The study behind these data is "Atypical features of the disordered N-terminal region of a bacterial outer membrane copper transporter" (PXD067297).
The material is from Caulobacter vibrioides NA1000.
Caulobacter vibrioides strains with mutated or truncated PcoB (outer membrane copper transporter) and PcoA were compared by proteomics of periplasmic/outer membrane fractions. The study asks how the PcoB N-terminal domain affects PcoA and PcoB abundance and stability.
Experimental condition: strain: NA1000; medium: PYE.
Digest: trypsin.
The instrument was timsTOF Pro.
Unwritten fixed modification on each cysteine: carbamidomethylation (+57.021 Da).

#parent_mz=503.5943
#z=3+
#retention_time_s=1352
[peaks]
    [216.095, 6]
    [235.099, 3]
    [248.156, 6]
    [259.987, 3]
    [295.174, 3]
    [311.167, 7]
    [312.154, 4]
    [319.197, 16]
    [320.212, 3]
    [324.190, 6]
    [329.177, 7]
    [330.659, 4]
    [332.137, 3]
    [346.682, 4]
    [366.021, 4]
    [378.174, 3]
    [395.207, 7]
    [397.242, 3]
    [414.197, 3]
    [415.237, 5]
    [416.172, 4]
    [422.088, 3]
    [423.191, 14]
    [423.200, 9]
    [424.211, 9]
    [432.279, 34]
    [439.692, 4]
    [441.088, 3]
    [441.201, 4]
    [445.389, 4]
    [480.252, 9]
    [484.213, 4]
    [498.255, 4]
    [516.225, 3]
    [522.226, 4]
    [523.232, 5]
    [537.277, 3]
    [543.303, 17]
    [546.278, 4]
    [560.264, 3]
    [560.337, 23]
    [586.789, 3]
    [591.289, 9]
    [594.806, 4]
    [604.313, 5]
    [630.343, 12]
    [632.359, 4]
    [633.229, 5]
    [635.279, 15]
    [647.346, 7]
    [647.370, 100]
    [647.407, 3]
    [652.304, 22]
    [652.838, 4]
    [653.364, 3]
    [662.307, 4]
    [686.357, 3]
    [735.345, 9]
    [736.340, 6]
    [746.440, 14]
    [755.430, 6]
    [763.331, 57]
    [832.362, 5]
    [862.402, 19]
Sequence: GDLHPDQVSQIATK
Confidence: confident, 99%
Modified residues: none | Chemical formula: C64H105N19O23 | Calculated mass: 1507.7631 Da | Mass error: -1.3 ppm | Share of listed intensity explained: 59% | Backbone bonds with an ion: 8 of 13 | Protein match: RNA polymerase sigma factor RpoH (rpoH, B8H3C3) | Taxon: Caulobacter vibrioides | Cleavage: one end was not made by the enzyme | Stretches of unproven order: G1-H4, P5-D6, T13-K14
What each peak is: y6 at 647.370, b7 at 763.331, y4 at 432.279, y5 at 560.337, b8 at 862.402, y5-NH3 at 543.303, y3 at 319.197, b6 at 635.279, y7 at 746.440, b8-NH3++ at 423.191, y6-NH3 at 630.343, b4 at 423.200, y2 at 248.156, y6++ at 324.190, b11-H2O++ at 586.789